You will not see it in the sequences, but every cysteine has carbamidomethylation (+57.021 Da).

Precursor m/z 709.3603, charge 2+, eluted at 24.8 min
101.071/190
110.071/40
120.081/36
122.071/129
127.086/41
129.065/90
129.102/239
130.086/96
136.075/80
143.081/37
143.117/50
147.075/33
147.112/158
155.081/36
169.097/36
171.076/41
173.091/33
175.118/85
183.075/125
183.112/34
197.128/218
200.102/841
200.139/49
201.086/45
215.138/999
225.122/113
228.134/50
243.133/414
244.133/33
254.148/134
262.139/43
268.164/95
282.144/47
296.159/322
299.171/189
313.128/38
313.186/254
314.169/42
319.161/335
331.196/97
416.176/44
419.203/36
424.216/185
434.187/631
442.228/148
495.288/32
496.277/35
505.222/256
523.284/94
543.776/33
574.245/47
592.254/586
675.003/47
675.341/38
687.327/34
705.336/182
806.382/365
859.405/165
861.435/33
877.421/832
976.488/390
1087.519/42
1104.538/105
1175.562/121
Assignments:
y1 +K: 147.112
y2 +D: 262.139
y3 +G: 319.161
y4 +N(+0.98): 434.187
y5 +A: 505.222
y6 +S: 592.254
y7 +I: 705.336
y8 +T: 806.382
y9 +A: 877.421
y10 +V: 976.488
y11 +Q: 1104.538
b2 +EI: 243.133
b3 +A: 314.169
b4 +Q: 442.228
y1-H2O: 129.102
y1-NH3: 130.086
y2-H2O: 244.133
y4-H2O: 416.176
y6-H2O: 574.245
y7-H2O: 687.327
y9-H2O: 859.405
y11-NH3: 1087.519
y11-H2O++: 543.776
b2-H2O: 225.122
b3-H2O: 296.159
b4-H2O: 424.216
b5-H2O: 523.284
a2: 215.138
internal AT-H2O: 155.081
internal AT: 173.091
internal AQ: 200.102
internal QV-CO: 200.139
internal QV: 228.134
internal AQV: 299.171
internal IAQ: 313.186
imm. Q: 101.071
Ranking:
1) EIAQVATISAN(+0.98)GDK - 99%
Mods: deamidation on N11
Molecular formula: C59H100N16O24
Precursor error: -2.5 ppm
Matched intensity: 82%
From protein: 60 kDa heat shock protein, mitochondrial (HSPD1, P10809)
Protein positions: 167-180
Neutral mass: 1416.706 Da
Order taken from the database: E1-I2

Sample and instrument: The material is from Homo sapiens. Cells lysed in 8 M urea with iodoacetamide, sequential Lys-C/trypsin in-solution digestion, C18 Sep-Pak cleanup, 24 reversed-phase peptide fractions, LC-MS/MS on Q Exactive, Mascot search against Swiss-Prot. Recorded for this sample: run type: fraction series; strain: MHCC97H; material: cells; health: hepatocellular carcinoma; method: Q Exactive, data-dependent LC-MS/MS. Fragmentation method: HCD.